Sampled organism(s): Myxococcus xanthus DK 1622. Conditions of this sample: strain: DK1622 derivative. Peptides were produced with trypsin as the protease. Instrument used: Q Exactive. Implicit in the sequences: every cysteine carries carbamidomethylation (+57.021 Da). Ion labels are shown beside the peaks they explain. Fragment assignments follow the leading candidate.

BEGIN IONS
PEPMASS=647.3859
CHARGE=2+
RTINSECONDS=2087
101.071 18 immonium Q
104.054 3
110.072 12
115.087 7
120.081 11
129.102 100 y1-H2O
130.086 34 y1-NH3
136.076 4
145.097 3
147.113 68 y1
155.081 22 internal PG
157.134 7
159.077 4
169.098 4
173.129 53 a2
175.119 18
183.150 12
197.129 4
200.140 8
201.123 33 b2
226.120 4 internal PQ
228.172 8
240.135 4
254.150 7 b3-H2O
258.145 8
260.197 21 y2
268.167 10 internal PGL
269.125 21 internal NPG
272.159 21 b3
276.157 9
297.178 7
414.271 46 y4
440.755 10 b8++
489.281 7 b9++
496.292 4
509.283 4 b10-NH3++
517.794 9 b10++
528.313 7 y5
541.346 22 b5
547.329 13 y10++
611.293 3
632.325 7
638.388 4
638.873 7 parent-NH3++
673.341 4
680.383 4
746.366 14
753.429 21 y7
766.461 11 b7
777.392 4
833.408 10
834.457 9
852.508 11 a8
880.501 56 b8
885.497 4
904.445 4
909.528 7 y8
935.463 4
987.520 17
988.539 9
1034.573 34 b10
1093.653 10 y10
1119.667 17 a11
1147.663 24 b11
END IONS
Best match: SLALRPQNPGLK [almost certain, 99%]
Mods: none
Formula: C57H100N18O16
Precursor error: +0.6 ppm
Intensity explained: 75%
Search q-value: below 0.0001